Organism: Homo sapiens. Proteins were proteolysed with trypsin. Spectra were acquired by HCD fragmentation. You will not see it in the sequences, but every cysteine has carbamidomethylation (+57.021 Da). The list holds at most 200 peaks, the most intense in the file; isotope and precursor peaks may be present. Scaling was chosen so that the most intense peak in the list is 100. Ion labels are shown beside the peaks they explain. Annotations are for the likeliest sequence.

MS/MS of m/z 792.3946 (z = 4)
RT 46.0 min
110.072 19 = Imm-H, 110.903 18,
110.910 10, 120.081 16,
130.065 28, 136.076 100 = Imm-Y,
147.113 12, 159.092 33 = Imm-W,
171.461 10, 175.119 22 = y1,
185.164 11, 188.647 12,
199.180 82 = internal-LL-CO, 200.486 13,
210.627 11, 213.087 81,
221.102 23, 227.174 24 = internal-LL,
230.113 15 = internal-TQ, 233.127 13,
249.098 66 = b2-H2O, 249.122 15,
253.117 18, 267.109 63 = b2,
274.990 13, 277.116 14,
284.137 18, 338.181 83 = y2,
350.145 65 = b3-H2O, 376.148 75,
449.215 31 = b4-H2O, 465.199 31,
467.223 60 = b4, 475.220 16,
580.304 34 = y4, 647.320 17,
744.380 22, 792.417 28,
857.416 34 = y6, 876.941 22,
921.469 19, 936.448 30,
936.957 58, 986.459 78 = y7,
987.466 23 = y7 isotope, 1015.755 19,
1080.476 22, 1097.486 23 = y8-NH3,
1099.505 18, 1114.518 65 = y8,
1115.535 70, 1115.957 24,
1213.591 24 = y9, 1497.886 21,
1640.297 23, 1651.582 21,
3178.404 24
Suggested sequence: EHTVYGEPRKLLTQDWVQENYLEYR, 0.90
Mods: none | Calculated mass: 3165.5520 Da | Mass error: -0.8 ppm | Matched intensity: 51% | Bond coverage: 9 of 24 | Protein match: Melanoma-associated antigen 4 (MAGEA4, P43358) | Organism: Homo sapiens | Residues the ladder does not order: E1-H2, T3-V4, Y5-W16, N20-Y21, L22-E23